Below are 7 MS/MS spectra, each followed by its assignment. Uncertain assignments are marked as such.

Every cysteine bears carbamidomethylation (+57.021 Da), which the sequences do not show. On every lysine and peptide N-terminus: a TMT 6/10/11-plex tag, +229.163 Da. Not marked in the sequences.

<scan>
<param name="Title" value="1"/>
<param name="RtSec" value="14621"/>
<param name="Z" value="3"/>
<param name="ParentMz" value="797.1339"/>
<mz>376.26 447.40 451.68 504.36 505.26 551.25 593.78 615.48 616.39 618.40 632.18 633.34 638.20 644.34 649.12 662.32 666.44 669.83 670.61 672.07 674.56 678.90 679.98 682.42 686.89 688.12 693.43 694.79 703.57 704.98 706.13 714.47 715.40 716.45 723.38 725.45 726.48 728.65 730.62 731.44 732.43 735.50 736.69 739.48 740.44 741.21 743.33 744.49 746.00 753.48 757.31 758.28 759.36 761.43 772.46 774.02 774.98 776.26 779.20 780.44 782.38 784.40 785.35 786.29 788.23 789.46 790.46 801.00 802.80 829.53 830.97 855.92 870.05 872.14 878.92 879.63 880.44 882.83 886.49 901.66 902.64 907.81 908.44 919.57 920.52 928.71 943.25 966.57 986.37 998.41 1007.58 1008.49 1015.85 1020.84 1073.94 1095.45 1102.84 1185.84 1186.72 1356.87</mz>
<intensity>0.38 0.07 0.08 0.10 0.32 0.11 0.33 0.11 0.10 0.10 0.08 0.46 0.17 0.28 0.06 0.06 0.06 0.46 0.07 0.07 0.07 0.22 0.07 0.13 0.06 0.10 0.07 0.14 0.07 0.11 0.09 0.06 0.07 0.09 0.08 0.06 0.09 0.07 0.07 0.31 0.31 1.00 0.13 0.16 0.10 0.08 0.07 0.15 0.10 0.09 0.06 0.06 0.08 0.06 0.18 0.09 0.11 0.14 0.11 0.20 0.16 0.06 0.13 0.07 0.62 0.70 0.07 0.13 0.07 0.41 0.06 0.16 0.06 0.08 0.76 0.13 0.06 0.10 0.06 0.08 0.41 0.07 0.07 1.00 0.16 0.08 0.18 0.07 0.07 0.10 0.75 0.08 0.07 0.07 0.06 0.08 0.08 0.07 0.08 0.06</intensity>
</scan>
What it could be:
1. FLGAIGMPGLTSLIGVQEK (confidence 99%)
Assigned peaks:
* 376.26 = y1
* 505.26 = y2
* 593.78 = b10++
* 618.40 = b4
* 633.34 = y3
* 644.34 = b11++
* 688.12 = b12++
* 715.40 = y4-NH3
* 731.44 = b5
* 732.43 = y4
* 735.50 = b13-H2O++
* 744.49 = b13++
* 772.46 = y5-NH3
* 789.46 = y5
* 790.46 = y5 iso1
* 801.00 = b14++
* 829.53 = b15++
* 878.92 = b16++
* 886.49 = y15++
* 902.64 = y6
* 919.57 = b7
* 920.52 = b7 iso1
* 943.25 = b17++
* 1007.58 = b18++ or y18++
* 1186.72 = b10

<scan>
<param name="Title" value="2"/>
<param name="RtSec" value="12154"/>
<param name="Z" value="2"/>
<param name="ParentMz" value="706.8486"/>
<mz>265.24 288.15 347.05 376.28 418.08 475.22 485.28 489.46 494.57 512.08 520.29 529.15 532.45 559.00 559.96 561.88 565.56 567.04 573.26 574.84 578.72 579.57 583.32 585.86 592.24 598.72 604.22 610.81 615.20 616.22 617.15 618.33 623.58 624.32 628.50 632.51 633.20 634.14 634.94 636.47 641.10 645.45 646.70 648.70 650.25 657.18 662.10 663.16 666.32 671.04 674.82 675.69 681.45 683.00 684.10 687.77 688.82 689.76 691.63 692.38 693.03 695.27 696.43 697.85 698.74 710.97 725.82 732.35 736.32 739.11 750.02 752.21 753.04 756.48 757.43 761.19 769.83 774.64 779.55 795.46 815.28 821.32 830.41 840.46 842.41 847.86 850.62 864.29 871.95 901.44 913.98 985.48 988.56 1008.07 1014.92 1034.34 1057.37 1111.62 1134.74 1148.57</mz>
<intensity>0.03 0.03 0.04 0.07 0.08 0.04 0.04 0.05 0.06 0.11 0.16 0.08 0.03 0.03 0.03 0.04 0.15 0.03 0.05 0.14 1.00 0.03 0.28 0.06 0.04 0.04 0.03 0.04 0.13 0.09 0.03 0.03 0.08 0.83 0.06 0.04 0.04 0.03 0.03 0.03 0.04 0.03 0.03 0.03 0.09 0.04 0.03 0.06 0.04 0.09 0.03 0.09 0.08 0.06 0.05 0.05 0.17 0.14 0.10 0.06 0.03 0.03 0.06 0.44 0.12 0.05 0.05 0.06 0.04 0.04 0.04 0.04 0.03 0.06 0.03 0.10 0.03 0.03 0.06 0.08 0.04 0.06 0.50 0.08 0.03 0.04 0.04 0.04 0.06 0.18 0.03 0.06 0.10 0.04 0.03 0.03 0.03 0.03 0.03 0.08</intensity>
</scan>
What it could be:
1. EDVSGIASCVF (confidence 99%)
Assigned peaks:
* 265.24 = y2
* 573.26 = b3
* 583.32 = y5
* 696.43 = y6
* 697.85 = p-H2O++
* 830.41 = b6
* 840.46 = y8
* 901.44 = b7
* 988.56 = b8
* 1148.57 = b9

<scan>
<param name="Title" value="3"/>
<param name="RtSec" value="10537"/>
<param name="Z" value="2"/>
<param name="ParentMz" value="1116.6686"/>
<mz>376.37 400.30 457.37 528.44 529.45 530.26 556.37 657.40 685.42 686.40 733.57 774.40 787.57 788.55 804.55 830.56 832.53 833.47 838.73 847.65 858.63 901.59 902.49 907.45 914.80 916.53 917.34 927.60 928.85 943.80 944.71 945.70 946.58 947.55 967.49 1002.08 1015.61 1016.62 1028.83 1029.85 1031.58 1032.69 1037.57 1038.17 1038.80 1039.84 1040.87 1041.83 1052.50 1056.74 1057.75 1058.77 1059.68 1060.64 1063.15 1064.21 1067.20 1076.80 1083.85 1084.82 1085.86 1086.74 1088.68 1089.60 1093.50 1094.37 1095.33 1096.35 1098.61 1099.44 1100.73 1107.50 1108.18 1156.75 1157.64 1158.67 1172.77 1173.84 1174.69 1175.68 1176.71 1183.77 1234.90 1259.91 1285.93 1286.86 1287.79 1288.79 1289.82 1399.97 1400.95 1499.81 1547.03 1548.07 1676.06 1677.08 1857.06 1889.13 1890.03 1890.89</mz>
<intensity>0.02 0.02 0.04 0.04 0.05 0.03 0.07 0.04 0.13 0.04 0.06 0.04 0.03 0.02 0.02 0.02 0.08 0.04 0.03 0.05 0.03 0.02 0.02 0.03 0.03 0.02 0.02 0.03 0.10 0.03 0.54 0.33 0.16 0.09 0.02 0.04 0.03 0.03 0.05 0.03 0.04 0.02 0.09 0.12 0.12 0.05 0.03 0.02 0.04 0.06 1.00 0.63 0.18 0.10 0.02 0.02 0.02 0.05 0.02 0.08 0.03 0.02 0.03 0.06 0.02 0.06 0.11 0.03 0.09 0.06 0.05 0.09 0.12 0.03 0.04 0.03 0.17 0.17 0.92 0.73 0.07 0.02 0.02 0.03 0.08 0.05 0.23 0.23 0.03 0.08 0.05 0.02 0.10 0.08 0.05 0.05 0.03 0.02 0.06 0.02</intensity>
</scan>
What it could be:
1. LGGVEFNIDLPNKK selected as M+1 (confidence 75%)
2. LGGVEFN(+0.98)IDLPNKK (confidence 20%)
The extra dalton could be deamidation or an isotope peak.
Assigned peaks (first sequence):
* 376.37 = y1
* 400.30 = b2
* 457.37 = b3
* 528.44 = a4
* 556.37 = b4
* 657.40 = a5
* 685.42 = b5
* 686.40 = b5 iso1
* 733.57 = y2
* 804.55 = a6
* 830.56 = y3-NH3
* 832.53 = b6
* 833.47 = b6 iso1
* 838.73 = y10++
* 847.65 = y3
* 927.60 = y4-NH3
* 928.85 = b13++
* 944.71 = y4
* 945.70 = y4 iso1
* 946.58 = b7
* 947.55 = b7 iso1
* 1057.75 = y5
* 1058.77 = y5 iso1
* 1059.68 = b8
* 1060.64 = b8 iso1
* 1107.50 = p-H2O++
* 1156.75 = b9-H2O
* 1157.64 = b9-NH3
* 1158.67 = b9-NH3 iso1
* 1172.77 = y6
* 1174.69 = b9
* 1175.68 = b9 iso1
* 1285.93 = y7
* 1286.86 = y7 iso1
* 1287.79 = b10
* 1288.79 = b10 iso1
* 1399.97 = y8
* 1400.95 = y8 iso1
* 1547.03 = y9
* 1548.07 = y9 iso1
* 1676.06 = y10
* 1677.08 = y10 iso1
* 1889.13 = y13

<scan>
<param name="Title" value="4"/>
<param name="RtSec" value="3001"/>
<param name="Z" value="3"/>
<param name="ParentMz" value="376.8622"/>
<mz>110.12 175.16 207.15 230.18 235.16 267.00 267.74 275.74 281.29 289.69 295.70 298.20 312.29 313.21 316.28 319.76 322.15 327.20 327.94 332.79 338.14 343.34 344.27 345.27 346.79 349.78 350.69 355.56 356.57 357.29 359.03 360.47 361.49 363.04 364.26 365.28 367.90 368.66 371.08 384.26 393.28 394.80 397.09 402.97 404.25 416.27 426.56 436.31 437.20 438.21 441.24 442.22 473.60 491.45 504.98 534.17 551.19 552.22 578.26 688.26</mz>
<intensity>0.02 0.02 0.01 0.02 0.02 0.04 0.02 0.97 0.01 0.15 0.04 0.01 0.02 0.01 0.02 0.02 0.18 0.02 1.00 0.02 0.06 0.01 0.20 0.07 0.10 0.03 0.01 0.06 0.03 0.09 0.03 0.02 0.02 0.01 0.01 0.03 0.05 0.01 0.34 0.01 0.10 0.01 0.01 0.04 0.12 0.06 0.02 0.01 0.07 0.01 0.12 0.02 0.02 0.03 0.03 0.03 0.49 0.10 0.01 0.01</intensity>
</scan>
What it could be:
1. NPHNDRF (confidence 98%)
Assigned peaks:
* 110.12 = immonium H
* 289.69 = b3++
* 322.15 = y2
* 344.27 = b1
* 346.79 = b4++
* 371.08 = p-H2O+++
* 393.28 = y6++
* 404.25 = b5++
* 437.20 = y3
* 438.21 = y3 iso1
* 441.24 = b2
* 442.22 = b2 iso1
* 534.17 = y4-NH3
* 551.19 = y4
* 552.22 = y4 iso1

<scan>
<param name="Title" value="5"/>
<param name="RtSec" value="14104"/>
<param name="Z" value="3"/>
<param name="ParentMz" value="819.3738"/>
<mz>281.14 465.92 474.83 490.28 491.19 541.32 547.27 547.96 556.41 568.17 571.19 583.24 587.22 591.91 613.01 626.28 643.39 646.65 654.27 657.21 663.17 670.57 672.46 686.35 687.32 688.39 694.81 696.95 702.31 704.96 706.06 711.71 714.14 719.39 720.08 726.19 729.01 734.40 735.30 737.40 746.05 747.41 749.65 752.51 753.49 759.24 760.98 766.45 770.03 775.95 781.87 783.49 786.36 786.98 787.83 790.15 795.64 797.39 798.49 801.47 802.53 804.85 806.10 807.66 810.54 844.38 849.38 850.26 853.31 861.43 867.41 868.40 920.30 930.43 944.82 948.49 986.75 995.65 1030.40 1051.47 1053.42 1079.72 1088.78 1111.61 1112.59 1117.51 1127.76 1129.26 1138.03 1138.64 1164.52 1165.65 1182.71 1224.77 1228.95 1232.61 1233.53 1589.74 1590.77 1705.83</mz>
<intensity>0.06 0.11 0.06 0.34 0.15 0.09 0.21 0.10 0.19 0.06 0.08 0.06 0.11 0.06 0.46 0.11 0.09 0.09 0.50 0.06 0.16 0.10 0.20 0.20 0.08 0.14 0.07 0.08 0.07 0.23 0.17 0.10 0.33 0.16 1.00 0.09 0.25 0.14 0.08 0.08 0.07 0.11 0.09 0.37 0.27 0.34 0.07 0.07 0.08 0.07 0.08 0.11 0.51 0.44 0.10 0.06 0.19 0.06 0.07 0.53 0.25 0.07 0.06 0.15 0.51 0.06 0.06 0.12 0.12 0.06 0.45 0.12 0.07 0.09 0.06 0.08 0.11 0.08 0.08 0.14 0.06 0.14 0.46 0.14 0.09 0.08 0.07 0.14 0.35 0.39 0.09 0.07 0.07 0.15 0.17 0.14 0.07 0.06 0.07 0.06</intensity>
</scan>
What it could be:
1. FLPCNSYIDSYDPSTGEVY (confidence 90%)
Assigned peaks:
* 281.14 = y2
* 490.28 = b2
* 556.41 = b7++
* 568.17 = y5
* 587.22 = b3
* 613.01 = b8++
* 670.57 = b9++
* 704.96 = b10-H2O++
* 714.14 = b10++
* 719.39 = a4
* 734.40 = y7-H2O
* 735.30 = y7-H2O iso1
* 747.41 = b4
* 752.51 = y7
* 786.36 = b11-H2O++
* 795.64 = b11++
* 849.38 = y8-H2O
* 853.31 = b12++
* 861.43 = b5
* 867.41 = y8
* 868.40 = y8 iso1
* 930.43 = b6-H2O
* 948.49 = b6
* 986.75 = b15-H2O++
* 995.65 = b15++
* 1030.40 = y9
* 1079.72 = b17-H2O++
* 1088.78 = b17++
* 1111.61 = b7
* 1112.59 = b7 iso1
* 1117.51 = y10
* 1129.26 = b18-H2O++
* 1138.03 = b18++
* 1224.77 = b8
* 1232.61 = y11
* 1233.53 = y11 iso1
* 1589.74 = b11
* 1590.77 = b11 iso1

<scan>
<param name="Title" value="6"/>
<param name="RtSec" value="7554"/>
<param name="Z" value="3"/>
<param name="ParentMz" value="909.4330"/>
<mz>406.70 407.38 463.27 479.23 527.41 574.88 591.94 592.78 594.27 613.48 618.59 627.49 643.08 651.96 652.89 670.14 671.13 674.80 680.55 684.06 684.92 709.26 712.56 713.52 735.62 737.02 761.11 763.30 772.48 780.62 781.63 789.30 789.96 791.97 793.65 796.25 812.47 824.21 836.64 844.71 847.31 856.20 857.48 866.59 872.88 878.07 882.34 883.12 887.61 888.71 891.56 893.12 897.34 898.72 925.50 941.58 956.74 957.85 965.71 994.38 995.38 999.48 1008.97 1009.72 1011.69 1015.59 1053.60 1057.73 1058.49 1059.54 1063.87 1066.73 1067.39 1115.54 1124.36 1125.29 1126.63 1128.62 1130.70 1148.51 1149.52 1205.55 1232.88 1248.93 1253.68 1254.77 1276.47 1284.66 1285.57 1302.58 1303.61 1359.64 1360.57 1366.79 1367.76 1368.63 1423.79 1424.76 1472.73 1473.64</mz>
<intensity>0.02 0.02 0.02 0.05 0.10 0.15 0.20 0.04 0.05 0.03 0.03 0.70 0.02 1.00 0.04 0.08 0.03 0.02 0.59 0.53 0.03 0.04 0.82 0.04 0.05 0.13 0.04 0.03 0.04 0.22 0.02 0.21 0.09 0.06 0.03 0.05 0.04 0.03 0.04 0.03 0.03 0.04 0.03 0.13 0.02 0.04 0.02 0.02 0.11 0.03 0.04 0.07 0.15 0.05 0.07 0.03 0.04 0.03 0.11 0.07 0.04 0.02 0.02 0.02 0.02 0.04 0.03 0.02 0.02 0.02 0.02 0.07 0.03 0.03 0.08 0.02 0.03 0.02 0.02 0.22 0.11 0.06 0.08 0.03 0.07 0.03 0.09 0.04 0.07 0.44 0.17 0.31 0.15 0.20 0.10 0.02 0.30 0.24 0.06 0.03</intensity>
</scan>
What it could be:
1. THCLALQEALGPGPGPTSDDGCSR selected as M+1 (confidence 99%)
Assigned peaks:
* 479.23 = y4
* 527.41 = b7++
* 574.88 = y11++
* 591.94 = b8++
* 594.27 = y5
* 627.49 = b9++
* 651.96 = y13++
* 680.55 = y14++
* 684.06 = b10++
* 709.26 = y6
* 712.56 = b11++
* 737.02 = y15++
* 761.11 = b12++
* 772.48 = y16++
* 780.62 = b13-H2O++
* 789.30 = b13++
* 796.25 = y7
* 812.47 = b5
* 866.59 = b15++
* 897.34 = y8
* 925.50 = b6
* 965.71 = b17++
* 994.38 = y9
* 995.38 = y9 iso1
* 1053.60 = b7
* 1066.73 = b19++
* 1124.36 = b20++
* 1148.51 = y11
* 1149.52 = y11 iso1
* 1205.55 = y12
* 1232.88 = b22++
* 1253.68 = b9
* 1254.77 = b9 iso1
* 1276.47 = b23++
* 1302.58 = y13
* 1303.61 = y13 iso1
* 1359.64 = y14
* 1360.57 = y14 iso1
* 1366.79 = b10
* 1367.76 = b10 iso1
* 1423.79 = b11
* 1424.76 = b11 iso1
* 1472.73 = y15
* 1473.64 = y15 iso1

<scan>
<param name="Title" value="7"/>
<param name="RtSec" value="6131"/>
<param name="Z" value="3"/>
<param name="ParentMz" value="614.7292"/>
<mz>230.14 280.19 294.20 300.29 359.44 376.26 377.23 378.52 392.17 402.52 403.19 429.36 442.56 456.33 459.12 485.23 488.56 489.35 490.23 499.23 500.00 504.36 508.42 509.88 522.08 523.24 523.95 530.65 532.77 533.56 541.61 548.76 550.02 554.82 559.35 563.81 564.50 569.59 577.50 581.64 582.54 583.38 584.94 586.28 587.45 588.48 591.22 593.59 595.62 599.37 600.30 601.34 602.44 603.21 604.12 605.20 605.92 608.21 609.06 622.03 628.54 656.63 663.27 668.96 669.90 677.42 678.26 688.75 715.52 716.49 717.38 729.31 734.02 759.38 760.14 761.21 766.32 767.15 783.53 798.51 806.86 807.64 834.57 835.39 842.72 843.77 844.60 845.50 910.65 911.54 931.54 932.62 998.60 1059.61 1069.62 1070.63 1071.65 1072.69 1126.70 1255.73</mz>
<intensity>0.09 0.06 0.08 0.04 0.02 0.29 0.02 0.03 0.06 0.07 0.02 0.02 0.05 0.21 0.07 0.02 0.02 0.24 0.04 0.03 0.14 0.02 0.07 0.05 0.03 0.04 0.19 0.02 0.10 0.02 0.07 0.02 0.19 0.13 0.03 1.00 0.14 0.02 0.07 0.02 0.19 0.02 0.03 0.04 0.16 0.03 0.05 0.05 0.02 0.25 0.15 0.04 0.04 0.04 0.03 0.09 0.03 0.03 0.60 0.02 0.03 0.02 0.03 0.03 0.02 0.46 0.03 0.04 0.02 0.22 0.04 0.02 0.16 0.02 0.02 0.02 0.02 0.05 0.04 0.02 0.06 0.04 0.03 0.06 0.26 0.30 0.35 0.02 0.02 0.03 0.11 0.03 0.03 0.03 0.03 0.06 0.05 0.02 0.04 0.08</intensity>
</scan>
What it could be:
1. KPVQSQVQLK (confidence 99%)
Assigned peaks:
* 294.20 = b1++
* 376.26 = y1
* 377.23 = y1 iso1
* 456.33 = b4++
* 489.35 = y2
* 490.23 = y2 iso1
* 500.00 = b5++
* 554.82 = b6-H2O++
* 563.81 = b6++
* 587.45 = b1
* 588.48 = b1 iso1
* 599.37 = y3-H2O
* 609.06 = p-H2O+++
* 628.54 = y9++
* 677.42 = b8++
* 716.49 = y4
* 717.38 = y4 iso1
* 734.02 = b9++
* 783.53 = b3
* 844.60 = y5
* 845.50 = y5 iso1
* 911.54 = b4
* 931.54 = y6
* 932.62 = y6 iso1
* 998.60 = b5
* 1059.61 = y7
* 1126.70 = b6
* 1255.73 = y9

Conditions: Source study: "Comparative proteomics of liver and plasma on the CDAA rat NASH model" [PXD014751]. The sample was taken from Rattus norvegicus. The sample: strain: Han Wistar (RjHan:WI); time: 12 weeks on diet; diet: CDAA and CSAA animals mixed in one TMT plex. The protease here was trypsin. MS2 spectra: CID, acquired on Orbitrap Fusion Lumos. Fragment m/z values are accurate only to about 0.5.